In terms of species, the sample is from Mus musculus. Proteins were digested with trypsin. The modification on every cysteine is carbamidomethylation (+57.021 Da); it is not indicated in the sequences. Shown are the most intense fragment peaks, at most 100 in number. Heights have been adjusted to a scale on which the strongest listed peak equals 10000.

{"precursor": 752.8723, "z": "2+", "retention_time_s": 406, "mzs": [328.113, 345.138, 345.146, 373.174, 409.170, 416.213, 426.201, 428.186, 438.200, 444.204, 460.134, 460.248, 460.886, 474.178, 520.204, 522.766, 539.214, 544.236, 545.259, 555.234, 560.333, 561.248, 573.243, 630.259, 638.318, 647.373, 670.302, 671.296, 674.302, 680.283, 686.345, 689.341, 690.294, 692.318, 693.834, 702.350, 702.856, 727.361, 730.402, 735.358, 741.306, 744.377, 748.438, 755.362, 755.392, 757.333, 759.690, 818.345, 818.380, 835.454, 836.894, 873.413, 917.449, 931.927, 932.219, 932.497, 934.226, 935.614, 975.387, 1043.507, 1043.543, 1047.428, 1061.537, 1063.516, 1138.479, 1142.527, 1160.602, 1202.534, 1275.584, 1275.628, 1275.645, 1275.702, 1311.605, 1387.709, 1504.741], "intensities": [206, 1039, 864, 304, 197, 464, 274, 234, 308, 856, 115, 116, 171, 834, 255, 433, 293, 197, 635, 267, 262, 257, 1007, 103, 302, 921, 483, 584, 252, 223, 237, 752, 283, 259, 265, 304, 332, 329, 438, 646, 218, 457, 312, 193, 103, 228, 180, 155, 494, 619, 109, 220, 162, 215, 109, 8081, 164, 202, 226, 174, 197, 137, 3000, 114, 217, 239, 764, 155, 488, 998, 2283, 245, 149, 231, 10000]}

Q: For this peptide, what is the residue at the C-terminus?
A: The residue is lysine (K).

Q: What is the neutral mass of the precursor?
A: Taking the proton mass 1.00728 off the m/z and then multiplying by 2 gives 1503.730 Da.

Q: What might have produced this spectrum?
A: TQDVEPSTSTSKPK, 99%

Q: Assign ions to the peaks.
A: y5 = 560.333, y6 = 647.373, y8 = 835.454, y9 = 932.497, y10 = 1061.537, y11 = 1160.602, y12 = 1275.645, y12^2 = 638.318, y13^2 = 702.350, b3 = 345.138, b4 = 444.204, b5 = 573.243, b6 = 670.302, b7 = 757.333, y7-18 = 730.402, y10-18 = 1043.543, y10-17^2 = 522.766, y13-17^2 = 693.834, b3-17 = 328.113, b4-18 = 426.201, b5-18 = 555.234, b13-17^2 = 671.296, a4 = 416.213, precursor-17^2 = 744.377, precursor = 1504.741, internal-PSTSTS = 561.248, y13^2+i = 702.856

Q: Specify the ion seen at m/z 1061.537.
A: That's y10 at m/z 1061.537, in other words the last 10 residues (EPSTSTSKPK), charge 1+.

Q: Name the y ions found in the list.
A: y5, y6, y8, y9, y10, y11, y12 and y13.

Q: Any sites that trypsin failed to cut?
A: Count: 0.

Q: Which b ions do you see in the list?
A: b3, b4, b5, b6 and b7.